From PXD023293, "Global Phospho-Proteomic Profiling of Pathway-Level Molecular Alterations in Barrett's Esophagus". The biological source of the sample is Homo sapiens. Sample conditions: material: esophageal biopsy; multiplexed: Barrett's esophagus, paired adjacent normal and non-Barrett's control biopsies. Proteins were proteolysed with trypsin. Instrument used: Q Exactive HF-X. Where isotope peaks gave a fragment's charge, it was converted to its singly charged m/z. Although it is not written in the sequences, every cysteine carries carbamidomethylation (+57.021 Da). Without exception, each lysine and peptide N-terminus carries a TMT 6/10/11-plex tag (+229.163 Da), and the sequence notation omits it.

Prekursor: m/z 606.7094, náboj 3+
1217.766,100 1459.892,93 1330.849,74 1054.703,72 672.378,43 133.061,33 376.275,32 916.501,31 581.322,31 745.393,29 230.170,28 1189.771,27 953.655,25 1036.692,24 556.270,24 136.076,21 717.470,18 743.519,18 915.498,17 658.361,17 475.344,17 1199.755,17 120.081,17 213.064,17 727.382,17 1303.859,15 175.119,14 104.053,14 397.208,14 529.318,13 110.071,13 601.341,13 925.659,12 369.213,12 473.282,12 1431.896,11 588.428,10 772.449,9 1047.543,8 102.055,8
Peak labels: b_7 at 1217.766; b_9 at 1459.892; b_8 at 1330.849; b_6 at 1054.703; y_1 at 133.061; tag ion at 230.170; a_7 at 1189.771; b_5 at 953.655; b_6-H2O at 1036.692; imm(Y) at 136.076; b_3 at 743.519; b_7-H2O at 1199.755; a_5 at 925.659; a_9 at 1431.896; imm(E) at 102.055
Suggested sequence: GKVPITYLELLN, probability 99%
PTMs: only the fixed ones
Formula: C80[13C]8H146N16[15N]2O22
Monoisotopic mass: 1817.1068 Da
From protein: Endophilin-B1 (SH3GLB1, Q9Y371)
Taxon: Homo sapiens
Residues the ladder does not order: G1-V3, P4-I5